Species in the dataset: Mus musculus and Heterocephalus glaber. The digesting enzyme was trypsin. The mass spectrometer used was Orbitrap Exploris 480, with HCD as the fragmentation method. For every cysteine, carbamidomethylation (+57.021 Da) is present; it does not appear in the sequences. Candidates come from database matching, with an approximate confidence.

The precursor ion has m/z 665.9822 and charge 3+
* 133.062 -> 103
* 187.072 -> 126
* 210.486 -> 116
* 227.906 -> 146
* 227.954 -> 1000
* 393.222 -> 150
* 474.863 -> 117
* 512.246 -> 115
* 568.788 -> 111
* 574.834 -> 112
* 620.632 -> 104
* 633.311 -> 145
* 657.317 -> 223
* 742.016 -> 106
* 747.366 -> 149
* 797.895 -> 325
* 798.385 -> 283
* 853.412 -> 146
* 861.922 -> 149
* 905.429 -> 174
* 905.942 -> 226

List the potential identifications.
{"GESQTDIEITREEDFAR": "very strong"}

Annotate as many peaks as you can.
187.072: b2
393.222: y3
512.246: y8++
568.788: y9++
633.311: y10++
747.366: y12++
797.895: y13++
853.412: y14-NH3++
861.922: y14++
905.429: y15++